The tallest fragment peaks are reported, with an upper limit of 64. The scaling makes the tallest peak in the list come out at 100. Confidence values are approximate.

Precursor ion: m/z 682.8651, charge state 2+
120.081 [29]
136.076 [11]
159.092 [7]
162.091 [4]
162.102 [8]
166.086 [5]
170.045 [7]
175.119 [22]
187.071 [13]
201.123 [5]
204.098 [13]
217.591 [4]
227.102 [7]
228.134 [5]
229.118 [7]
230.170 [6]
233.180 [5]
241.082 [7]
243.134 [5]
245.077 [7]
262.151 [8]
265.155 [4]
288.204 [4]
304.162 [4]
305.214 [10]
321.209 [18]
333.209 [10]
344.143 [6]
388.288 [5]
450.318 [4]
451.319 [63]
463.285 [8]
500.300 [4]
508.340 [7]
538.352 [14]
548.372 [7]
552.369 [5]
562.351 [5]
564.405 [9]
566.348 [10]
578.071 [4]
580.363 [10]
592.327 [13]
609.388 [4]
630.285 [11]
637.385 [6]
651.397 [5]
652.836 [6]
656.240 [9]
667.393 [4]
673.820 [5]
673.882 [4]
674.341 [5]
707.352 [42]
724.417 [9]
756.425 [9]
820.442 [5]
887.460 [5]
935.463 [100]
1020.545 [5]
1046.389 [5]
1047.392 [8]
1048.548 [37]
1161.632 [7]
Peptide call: [TMTpro]-SAEDLDLLNA 0.99
Modified residues: a TMTpro tag on the N-terminus
Calculated monoisotopic mass: 1363.7156 Da
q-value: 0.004
Taxon: Mus musculus
Cleavage: one end was not made by the enzyme
Stretches of unproven order: S1-A2, N9-A10
Annotation: {"y2-NH3": 187.071, "y2": 204.098, "cleaved tag": 305.214, "internal DLD": 344.143, "b2": 463.285, "b3": 592.327, "b4": 707.352, "b5": 820.442, "b6": 935.463, "b7": 1048.548, "b8": 1161.632}

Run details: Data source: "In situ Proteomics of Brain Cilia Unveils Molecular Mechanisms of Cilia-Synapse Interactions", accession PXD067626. The sample analysed here came from Mus musculus. Sample details: extract: streptavidin-enriched biotinylated proteins; fraction: fraction 1. Protease for the digest: trypsin. Fragmentation | HCD.